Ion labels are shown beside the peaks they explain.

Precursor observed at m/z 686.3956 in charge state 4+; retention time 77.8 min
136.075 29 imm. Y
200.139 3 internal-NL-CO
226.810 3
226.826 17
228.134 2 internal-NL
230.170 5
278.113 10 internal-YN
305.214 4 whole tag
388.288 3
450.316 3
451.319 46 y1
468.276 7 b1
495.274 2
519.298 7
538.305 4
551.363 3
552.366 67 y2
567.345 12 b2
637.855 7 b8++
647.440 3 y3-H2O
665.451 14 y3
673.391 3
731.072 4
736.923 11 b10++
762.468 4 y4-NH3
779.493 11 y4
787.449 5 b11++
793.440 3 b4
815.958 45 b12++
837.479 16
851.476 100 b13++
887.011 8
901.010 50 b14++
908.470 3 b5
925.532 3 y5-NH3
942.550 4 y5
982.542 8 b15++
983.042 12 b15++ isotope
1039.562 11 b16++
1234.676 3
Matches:
#1 [+304.2071]-YVPEDRPIVVTGAVYNLTK[+304.2071]	0.99
Mods: a TMTpro tag on the N-terminus and a TMTpro tag on K19; Elemental formula: C114[13C]14H206N26[15N]4O35; Theoretical neutral mass: 2741.5613 Da; Cleavages seen: 14 of 18; Neutral mass: 2741.553 Da

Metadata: Digestion of the proteins employed trypsin. The instrument in this experiment was Orbitrap Fusion Lumos.